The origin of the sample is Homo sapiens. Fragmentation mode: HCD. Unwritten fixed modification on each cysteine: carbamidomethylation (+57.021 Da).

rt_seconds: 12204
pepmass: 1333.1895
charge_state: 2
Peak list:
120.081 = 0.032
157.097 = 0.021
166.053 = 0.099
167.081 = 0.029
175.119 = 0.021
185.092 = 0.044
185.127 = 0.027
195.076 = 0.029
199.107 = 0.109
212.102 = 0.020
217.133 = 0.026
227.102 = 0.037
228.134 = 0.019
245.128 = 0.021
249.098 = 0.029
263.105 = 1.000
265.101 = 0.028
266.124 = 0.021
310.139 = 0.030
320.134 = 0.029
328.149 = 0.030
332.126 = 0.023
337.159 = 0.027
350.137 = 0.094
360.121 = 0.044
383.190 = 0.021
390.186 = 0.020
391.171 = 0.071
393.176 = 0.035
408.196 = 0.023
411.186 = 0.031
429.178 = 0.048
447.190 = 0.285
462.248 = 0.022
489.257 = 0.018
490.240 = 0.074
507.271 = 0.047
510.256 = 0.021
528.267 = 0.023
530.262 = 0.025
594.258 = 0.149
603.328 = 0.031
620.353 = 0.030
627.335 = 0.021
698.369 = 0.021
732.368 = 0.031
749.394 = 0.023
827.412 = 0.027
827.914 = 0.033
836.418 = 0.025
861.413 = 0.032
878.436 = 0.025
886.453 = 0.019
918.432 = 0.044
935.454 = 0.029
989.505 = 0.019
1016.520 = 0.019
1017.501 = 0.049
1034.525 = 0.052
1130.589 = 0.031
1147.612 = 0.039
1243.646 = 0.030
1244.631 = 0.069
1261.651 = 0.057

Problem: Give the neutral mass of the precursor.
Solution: Neutral mass = 2 × (m/z − 1.00728) = 2664.364 Da.

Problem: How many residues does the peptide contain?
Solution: Residue count: 25.

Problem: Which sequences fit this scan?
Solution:
1. QHAAVLEEGVLDPKSTIVAIFPSPM[Oxidation] (highly likely)

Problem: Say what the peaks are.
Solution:
m/z 166.053: y1
m/z 263.105: y2
m/z 350.137: y3
m/z 447.190: y4
m/z 594.258: y5
m/z 266.124: b2
m/z 337.159: b3
m/z 408.196: b4
m/z 507.271: b5
m/z 620.353: b6
m/z 749.394: b7
m/z 878.436: b8
m/z 935.454: b9
m/z 1034.525: b10
m/z 1147.612: b11
m/z 199.107: y2-CH4SO
m/z 332.126: y3-H2O
m/z 383.190: y4-CH4SO
m/z 429.178: y4-H2O
m/z 530.262: y5-CH4SO
m/z 249.098: b2-NH3
m/z 320.134: b3-NH3
m/z 390.186: b4-H2O
m/z 391.171: b4-NH3
m/z 489.257: b5-H2O
m/z 490.240: b5-NH3
m/z 603.328: b6-NH3
m/z 732.368: b7-NH3
m/z 861.413: b8-NH3
m/z 918.432: b9-NH3
m/z 1016.520: b10-H2O
m/z 1017.501: b10-NH3
m/z 1130.589: b11-NH3
m/z 1244.631: b12-H2O
m/z 886.453: b17-NH3++
m/z 157.097: int. GV
m/z 167.081: int. PS-H2O
m/z 185.092: int. PS
m/z 185.127: int. AI
m/z 217.133: int. FP-CO
m/z 245.128: int. FP
m/z 120.081: Imm-F

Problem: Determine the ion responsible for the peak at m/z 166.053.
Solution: That's y1 at m/z 166.053, in other words the last residue (M), charge 1+.

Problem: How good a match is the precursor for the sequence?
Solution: Error in ppm: -7.1 (calculated m/z 1333.1989).